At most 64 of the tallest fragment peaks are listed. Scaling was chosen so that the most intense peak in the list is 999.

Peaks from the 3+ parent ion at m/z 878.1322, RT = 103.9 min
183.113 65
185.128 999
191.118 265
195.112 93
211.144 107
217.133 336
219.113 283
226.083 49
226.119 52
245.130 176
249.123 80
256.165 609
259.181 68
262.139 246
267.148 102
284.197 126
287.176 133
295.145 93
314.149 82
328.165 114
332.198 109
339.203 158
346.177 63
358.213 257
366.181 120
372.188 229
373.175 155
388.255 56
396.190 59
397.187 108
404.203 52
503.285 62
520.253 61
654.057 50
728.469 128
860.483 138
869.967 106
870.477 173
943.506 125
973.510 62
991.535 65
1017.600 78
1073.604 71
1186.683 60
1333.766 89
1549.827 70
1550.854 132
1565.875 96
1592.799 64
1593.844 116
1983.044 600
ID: ALAFFTPFSTSEFAVRPFLIQDK
P(correct): 90%
Other possibilities: none
Elemental formula: C127H186N28O33
Calculated monoisotopic mass: 2631.3737 Da
Precursor mass error: +0.4 ppm
Explained intensity: 44%
Cleavages seen: 9 of 22
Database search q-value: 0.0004
Measured neutral mass: 2631.375 Da
Explained peaks: b2 (185.128), b3 (256.165), y2 (262.139), FTP-H2O internal (328.165), LAF internal (332.198), FTP internal (346.177), PFL internal (358.213), AFF internal (366.181), y3-H2O (372.188), y3-NH3 (373.175), FFT internal (396.190), y4 (503.285), y7 (860.483), y17^2 (991.535), y10 (1186.683), y11 (1333.766), y13 (1549.827)

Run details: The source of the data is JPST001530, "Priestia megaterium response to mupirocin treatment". Species of origin: Priestia megaterium NBRC 15308 = ATCC 14581. Sample details: strain: NBRC 15308 (ATCC 14581). Digestion protease: trypsin. Source instrument: Q Exactive.